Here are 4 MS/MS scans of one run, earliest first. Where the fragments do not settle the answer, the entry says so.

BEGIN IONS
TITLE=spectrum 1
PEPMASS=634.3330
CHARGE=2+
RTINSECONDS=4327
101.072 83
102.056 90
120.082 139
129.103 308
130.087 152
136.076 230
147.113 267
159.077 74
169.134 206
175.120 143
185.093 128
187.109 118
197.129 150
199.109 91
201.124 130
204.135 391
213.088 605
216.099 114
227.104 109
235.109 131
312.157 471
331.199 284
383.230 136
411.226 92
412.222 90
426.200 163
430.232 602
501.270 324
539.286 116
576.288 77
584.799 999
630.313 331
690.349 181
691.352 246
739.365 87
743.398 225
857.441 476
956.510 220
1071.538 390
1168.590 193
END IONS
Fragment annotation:
- y1, 147.11
- y2, 204.14
- y4, 430.23
- y5, 501.27
- y6, 630.31
- y7, 743.40
- y8, 857.44
- y9, 956.51
- y10, 1071.54
- y11, 1168.59
- y11++, 584.80
- b2, 197.13
- b3, 312.16
- b4, 411.23
- y1-H2O, 129.10
- y1-NH3, 130.09
- y2-NH3, 187.11
- y4-H2O, 412.22
- y11-NH3++, 576.29
- a2, 169.13
- a4, 383.23
- PD-CO internal, 185.09
- PE-CO internal, 199.11
- PD internal, 213.09
- PE internal, 227.10
- PDVN internal, 426.20
- PDVNL internal, 539.29
- imm(E), 102.06
Peptide candidates: {"VPDVNLEAPEGK": 0.99}
Share of listed intensity explained: 80%; Protein: Neuroblast differentiation-associated protein AHNAK (AHNAK, Q09666); Protein positions: 1550-1561; Observed mass: 1266.651 Da

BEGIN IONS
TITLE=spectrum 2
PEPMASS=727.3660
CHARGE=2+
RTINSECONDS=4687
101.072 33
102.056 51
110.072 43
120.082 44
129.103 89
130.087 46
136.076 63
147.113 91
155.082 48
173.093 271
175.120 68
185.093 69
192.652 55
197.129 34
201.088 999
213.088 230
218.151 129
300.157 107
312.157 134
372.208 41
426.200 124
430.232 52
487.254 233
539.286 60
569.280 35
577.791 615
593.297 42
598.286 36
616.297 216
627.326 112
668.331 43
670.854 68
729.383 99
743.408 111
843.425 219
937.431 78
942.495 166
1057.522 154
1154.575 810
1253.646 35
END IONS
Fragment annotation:
- y1, 147.11
- y2, 218.15
- y4, 430.23
- y5, 487.25
- y6, 616.30
- y7, 729.38
- y8, 843.43
- y9, 942.50
- y10, 1057.52
- y11, 1154.58
- y11++, 577.79
- y12, 1253.65
- y12++, 627.33
- b2, 201.09
- b3, 300.16
- y1-H2O, 129.10
- y1-NH3, 130.09
- y6-H2O, 598.29
- y11-NH3++, 569.28
- b6-H2O, 593.30
- a2, 173.09
- GP internal, 155.08
- PD-CO internal, 185.09
- VP internal, 197.13
- PD internal, 213.09
- VPD internal, 312.16
- PDVN internal, 426.20
- PDVNI internal, 539.29
- PDVNIE internal, 668.33
- imm(E), 102.06
Peptide candidates: {"AEVPDVNIEGPDAK": 0.99}
Share of listed intensity explained: 90%; Protein: Neuroblast differentiation-associated protein AHNAK (AHNAK, Q09666); Protein positions: 1420-1433; Observed mass: 1452.717 Da

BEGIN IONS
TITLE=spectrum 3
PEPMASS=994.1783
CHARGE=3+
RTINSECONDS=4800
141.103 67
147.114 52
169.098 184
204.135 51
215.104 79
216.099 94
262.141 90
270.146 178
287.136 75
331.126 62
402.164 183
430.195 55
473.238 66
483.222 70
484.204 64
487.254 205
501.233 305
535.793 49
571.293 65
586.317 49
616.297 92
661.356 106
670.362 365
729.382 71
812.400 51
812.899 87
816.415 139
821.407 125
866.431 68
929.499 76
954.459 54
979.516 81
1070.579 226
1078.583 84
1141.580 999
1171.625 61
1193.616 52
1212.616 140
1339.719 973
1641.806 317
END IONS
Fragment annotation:
- y1, 147.11
- y2, 204.14
- y5, 487.25
- y6, 616.30
- y7, 729.38
- y8, 816.42
- y9, 929.50
- y11, 1141.58
- y11++, 571.29
- y12, 1212.62
- y16, 1641.81
- y16++, 821.41
- b13, 1339.72
- b13++, 670.36
- y16-H2O++, 812.40
- y16-NH3++, 812.90
- b12-H2O, 1193.62
- b13-H2O++, 661.36
- AP-CO internal, 141.10
- AP internal, 169.10
- VD internal, 215.10
- TN internal, 216.10
- TNA internal, 287.14
- DTN internal, 331.13
- DTNA internal, 402.16
- VDTN internal, 430.20
Peptide candidates: {"N[Deamidated]LSKANVDISAPKVDTNAPDLSLEGPEGK": 0.45, "NLSKAN[Deamidated]VDISAPKVDTNAPDLSLEGPEGK": 0.40}
The peaks do not settle the modification site.
Protein: Neuroblast differentiation-associated protein AHNAK (AHNAK, Q09666); Protein positions: 1021-1049; Observed mass: 2979.513 Da

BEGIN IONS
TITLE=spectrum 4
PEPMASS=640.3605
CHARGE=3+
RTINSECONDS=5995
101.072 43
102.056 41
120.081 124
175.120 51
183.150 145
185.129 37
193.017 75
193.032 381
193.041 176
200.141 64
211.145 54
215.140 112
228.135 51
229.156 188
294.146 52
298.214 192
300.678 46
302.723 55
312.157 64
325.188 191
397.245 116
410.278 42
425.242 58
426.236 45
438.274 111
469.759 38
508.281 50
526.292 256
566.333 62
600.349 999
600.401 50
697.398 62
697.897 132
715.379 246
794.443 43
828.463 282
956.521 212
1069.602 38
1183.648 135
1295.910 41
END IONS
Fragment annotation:
- y1, 175.12
- y5, 600.35
- y5++, 300.68
- y6, 715.38
- y7, 828.46
- y8, 956.52
- y9, 1069.60
- y10, 1183.65
- y12++, 697.40
- b3, 312.16
- b4, 425.24
- b5, 526.29
- y8-H2O++, 469.76
- b3-H2O, 294.15
- b5-H2O, 508.28
- a4, 397.25
- PL-CO internal, 183.15
- LN-CO internal, 200.14
- PL internal, 211.15
- LT internal, 215.14
- LN internal, 228.14
- PLN internal, 325.19
- TPLN internal, 426.24
- PLNL internal, 438.27
- PLNLQ internal, 566.33
- imm(Q), 101.07
Peptide candidates: {"[Gln->pyro-Glu]-QSLLTPLNLQIDPSIQR": 0.99}
Share of listed intensity explained: 69%; Protein: Keratin, type II cytoskeletal 5 (KRT5, P13647); Protein positions: 147-163; Observed mass: 1918.060 Da

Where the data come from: The specimen is from Homo sapiens. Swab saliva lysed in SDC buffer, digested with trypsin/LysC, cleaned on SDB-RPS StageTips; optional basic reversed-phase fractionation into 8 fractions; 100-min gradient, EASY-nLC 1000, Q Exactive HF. Sample details: material: saliva; clinical group: healthy; fraction: 1. Fragmentation technique: HCD.